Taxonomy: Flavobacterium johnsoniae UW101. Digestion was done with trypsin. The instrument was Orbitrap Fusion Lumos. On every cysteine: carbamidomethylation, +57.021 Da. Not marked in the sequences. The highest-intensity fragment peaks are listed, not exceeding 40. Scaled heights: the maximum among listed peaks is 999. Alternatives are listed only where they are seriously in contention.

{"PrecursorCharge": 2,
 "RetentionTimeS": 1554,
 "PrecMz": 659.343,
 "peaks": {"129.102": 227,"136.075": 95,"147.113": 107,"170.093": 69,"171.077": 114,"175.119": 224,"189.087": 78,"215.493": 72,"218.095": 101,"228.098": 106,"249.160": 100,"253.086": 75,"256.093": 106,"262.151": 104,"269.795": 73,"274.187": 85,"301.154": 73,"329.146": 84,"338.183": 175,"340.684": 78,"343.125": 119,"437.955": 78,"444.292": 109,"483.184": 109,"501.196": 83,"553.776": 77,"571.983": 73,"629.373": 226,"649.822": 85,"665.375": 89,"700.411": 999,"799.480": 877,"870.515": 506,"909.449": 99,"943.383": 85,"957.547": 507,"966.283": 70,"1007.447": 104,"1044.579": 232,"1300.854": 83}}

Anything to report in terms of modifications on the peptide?
No reportable modification.

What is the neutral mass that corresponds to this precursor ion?
It comes to 1316.671 Da, via (m/z − 1.00728) × 2.

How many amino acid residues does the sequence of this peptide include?
14 residues.

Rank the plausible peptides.
GDTSSAVANAGIVR (0.99)

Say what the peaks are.
700.411 (y7) | 799.480 (y8) | 957.547 (y10) | 870.515 (y9) | 1044.579 (y11) | 629.373 (y6) | 175.119 (y1) | 343.125 (b4-H2O) | 171.077 (int. TS-H2O) | 444.292 (y4) | 256.093 (b3-H2O) | 274.187 (y2) | 501.196 (b6-H2O) | 189.087 (int. TS)

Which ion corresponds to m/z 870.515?
m/z 870.515 = y9; the last 9 residues (AVANAGIVR), charge 1+.

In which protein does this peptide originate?
4-O-beta-D-mannosyl-D-glucose phosphorylase (Fjoh_4955, A5FA13), residues 165 to 178.